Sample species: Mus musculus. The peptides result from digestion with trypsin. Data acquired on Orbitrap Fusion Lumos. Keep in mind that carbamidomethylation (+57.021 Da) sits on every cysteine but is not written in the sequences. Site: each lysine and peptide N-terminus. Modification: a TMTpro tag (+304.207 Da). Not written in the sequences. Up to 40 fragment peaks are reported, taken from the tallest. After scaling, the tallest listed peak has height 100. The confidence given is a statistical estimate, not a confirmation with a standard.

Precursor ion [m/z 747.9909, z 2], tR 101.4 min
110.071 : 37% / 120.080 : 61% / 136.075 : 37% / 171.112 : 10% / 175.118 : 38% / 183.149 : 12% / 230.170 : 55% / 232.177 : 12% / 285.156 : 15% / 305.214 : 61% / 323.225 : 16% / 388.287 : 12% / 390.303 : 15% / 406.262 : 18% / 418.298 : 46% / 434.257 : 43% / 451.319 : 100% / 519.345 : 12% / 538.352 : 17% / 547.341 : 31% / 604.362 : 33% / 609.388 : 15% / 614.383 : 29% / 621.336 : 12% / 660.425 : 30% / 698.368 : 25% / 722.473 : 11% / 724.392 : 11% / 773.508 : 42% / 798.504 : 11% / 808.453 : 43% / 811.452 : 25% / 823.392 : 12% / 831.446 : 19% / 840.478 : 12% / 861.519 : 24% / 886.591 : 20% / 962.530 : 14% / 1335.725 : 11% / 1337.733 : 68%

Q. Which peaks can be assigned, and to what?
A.
305.214: cleaved tag
406.262: a1
434.257: b1
451.319: y1
519.345: a2
538.352: y2
547.341: b2
609.388: y3
660.425: b3
722.473: y4
773.508: b4
886.591: b5

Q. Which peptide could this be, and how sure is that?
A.
* EILLIASK (prob. 0.99)